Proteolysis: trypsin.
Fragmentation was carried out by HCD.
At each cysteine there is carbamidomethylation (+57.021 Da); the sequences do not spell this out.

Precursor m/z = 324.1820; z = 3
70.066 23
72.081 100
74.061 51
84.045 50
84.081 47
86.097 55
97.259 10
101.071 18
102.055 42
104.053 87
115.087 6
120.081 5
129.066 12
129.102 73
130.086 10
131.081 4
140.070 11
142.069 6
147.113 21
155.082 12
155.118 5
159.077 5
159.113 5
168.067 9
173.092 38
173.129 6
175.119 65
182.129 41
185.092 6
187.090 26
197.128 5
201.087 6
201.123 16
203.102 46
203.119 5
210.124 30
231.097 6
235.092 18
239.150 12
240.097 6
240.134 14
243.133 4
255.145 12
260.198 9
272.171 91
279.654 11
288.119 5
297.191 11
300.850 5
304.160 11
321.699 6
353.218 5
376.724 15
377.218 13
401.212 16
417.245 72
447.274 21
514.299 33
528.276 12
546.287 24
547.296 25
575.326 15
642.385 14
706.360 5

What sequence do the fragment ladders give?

For the precursor at m/z 324.1820 in charge state 3+, the neutral mass is 969.524 Da.

y ladder (C-terminus first), start = water + proton (19.018):
y1 175.119: +156.101 = R
y2 272.171: +97.052 = P
y3 401.212: +129.041 = E
y4 514.299: +113.087 = L/I
y5 642.385: +128.086 = K
Delta (MH+ - last y): 328.15 = an unread stretch

Combined: <gap 328.15>KLEPR. These steps give only the mass of each gap. I and L are not distinguished.

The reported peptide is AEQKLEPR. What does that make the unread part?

Gap 328.15 -> AEQ (328.138)
The peptide's calculated mass is 969.524 Da.

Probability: 99%
Matched peaks:
175.119,y1
272.171,y2
401.212,y3
514.299,y4
642.385,y5
321.699,y5²⁺
201.087,b2
255.145,y2-NH3
376.724,y6-H2O²⁺
377.218,y6-NH3²⁺
173.092,a2
70.066,imm(P)
84.045,imm(E-H2O)
84.081,imm(K-NH3)
86.097,imm(L/I)
101.071,imm(Q)
102.055,imm(E)